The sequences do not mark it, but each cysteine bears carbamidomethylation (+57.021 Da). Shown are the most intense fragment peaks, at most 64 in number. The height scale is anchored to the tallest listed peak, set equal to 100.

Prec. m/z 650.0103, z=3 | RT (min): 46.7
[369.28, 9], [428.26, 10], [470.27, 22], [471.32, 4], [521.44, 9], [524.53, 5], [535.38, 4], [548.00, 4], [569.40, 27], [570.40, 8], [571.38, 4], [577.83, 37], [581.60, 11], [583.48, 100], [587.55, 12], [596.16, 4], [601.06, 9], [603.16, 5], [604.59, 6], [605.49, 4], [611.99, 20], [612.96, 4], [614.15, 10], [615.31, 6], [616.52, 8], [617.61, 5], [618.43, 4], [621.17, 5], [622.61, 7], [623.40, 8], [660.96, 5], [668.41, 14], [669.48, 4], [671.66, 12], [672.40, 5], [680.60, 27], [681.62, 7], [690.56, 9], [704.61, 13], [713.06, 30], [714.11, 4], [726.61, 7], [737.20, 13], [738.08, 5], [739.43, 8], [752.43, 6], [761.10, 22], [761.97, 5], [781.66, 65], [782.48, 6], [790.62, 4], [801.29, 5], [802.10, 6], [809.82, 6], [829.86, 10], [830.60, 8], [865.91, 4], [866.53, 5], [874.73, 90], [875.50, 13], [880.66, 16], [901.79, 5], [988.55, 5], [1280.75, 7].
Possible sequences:
1) TVWHRPQNCDIIPLAK	0.90
Modified residues: only the fixed ones | Precursor error: -3.0 ppm | Intensity explained: 46% | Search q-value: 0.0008 | Precursor neutral mass: 1947.009 Da | Order taken from the database: P6-I12, P13-K16
Interpreted peaks: b(3)-H2O (369.28), y(4) (428.26), y(13)+++ (521.44), y(14)+++ (583.48), y(15)+++ (616.52), b(5) (680.60), b(5) 13C (681.62), y(12)++ (713.06), b(12)++ (761.10), y(13)++ (781.66), y(14)++ (874.73)

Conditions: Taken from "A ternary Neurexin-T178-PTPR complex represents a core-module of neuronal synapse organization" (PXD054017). Organisms in this study: Mus musculus and Rattus norvegicus. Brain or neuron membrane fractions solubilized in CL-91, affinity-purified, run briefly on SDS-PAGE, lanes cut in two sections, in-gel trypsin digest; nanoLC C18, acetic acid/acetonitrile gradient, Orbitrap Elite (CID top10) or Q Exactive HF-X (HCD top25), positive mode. Enzyme used for proteolysis: trypsin. Peptides were fragmented with CID. Fragments were measured at unit resolution, so match them within 0.5 m/z.